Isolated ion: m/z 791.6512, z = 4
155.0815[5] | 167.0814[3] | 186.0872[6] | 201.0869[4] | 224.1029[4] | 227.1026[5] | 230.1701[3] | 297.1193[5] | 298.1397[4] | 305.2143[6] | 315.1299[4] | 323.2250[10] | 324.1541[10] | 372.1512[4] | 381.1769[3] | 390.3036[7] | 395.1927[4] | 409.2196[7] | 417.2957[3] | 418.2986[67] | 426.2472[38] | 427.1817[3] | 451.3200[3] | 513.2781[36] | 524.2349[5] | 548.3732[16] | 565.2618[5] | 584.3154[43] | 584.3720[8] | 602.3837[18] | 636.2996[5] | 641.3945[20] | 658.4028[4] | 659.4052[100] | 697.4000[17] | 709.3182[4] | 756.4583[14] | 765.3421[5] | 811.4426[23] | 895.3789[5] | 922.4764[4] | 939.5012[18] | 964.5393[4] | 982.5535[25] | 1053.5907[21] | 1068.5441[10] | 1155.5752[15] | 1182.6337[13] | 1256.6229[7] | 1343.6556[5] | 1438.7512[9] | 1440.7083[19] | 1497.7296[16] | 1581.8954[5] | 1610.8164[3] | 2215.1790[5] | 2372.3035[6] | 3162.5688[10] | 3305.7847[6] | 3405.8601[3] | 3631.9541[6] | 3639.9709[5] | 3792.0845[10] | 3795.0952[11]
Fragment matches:
- 426.2472: y4
- 513.2781: y5 +S
- 584.3154: y6 +A
- 697.4000: y7 +L
- 811.4426: y8 +N
- 939.5012: y9 +Q
- 1068.5441: y10 +E
- 1155.5752: y11 +S
- 1256.6229: y12 +T
- 1343.6556: y13 +S
- 1440.7083: y14 +P
- 1497.7296: y15 +G
- 1610.8164: y16 +L
- 418.2986: b1 +(+304.21)-L
- 602.3837: b3 +PS
- 659.4052: b4 +G
- 756.4583: b5 +P
- 982.5535: b7 +PE
- 1053.5907: b8 +A
- 1182.6337: b9 +E
- 1438.7512: b12 +GQA
- 409.2196: y4-NH3
- 922.4764: y9-NH3
- 584.3720: b3-H2O
- 641.3945: b4-H2O
- 964.5393: b7-H2O
- 390.3036: a1
- 155.0815: GP internal
- 186.0872: GQ internal
- 201.0869: EA internal
- 227.1026: PE internal
- 297.1193: EGQ-H2O internal
- 298.1397: PEA internal
- 315.1299: EGQ internal
- 324.1541: PPE internal
- 372.1512: EQN internal
- 381.1769: GPPE internal
- 395.1927: PPEA internal
- 427.1817: PEAE internal
- 524.2349: PPEAE internal
- 565.2618: PSGPPE internal
- 305.2143: cleaved tag
Proposed sequence: (+304.21)-LPSGPPEAEGQADLGPSTSEQNLASPGPR (confident, 99%)
Formula: C128[13C]7H216N36[15N]2O49
Theoretical neutral mass: 3162.5754 Da
Intensity explained: 83%
Bonds covered: 21 of 28
Organism: Rattus norvegicus
Measured neutral mass: 3162.576 Da
Order not fixed by the main ion series: P2-S3, P6-E7, G10-A12, P26-R29

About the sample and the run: The biological material was derived from Rattus norvegicus. Sample conditions: material: hippocampus; time: aged (70 weeks old at start); tmt mix: ethanol gavage and water gavage rats; fraction: 14. Digestion was done with trypsin. The data come from Q Exactive HF.